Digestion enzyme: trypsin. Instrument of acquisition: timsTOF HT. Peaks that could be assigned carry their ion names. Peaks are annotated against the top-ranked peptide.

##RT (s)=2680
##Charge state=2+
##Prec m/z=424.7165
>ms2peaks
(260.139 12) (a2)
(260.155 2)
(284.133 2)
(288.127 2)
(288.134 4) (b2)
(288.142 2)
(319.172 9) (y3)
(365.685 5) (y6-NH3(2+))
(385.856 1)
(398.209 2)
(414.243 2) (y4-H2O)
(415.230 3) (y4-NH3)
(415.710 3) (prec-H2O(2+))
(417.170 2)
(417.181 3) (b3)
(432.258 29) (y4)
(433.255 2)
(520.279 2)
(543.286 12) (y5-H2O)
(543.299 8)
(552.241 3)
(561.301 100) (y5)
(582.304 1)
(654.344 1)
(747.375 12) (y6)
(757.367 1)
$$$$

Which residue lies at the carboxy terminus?
The residue is arginine (R).

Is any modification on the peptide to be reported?
No, nothing to report.

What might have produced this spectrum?
#1 TWELGSR (prob. 99%)

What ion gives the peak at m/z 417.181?
m/z 417.181, ion b3, the first 3 residues (TWE), charge 1+.

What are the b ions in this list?
b2 and b3.

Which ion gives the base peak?
m/z 561.301 is assigned as y5, that is, the last 5 residues (ELGSR), charge 1+.